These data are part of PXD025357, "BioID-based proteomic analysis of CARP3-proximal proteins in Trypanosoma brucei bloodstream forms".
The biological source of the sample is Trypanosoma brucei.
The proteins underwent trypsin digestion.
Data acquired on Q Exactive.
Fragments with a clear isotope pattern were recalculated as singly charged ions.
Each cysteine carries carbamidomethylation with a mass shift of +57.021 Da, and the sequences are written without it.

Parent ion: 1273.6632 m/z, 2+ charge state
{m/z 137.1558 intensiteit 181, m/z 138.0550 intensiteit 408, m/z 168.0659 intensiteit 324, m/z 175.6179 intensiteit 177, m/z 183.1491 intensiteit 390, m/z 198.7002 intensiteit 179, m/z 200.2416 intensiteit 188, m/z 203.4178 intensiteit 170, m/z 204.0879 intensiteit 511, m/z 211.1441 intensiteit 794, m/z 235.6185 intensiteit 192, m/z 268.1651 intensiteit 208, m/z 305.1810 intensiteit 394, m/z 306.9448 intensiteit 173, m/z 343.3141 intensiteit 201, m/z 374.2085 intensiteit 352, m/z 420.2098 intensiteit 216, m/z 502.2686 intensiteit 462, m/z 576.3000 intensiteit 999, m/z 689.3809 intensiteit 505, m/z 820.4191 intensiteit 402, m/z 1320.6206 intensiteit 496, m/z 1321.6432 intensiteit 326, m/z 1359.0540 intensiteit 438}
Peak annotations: 268.1651 is b3 | 305.1810 is y3 | 374.2085 is internal PLY | 420.2098 is y4 | 576.3000 is y6 | 689.3809 is y7 | 820.4191 is y8
Proposed sequence: GLPLYQLAQLEGTDQVMLGVDGTK (0.90)
Modifications: none
Matched intensity: 35%
Bonds covered: 6 of 23
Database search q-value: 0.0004
Species: Trypanosoma brucei
Precursor neutral mass: 2545.312 Da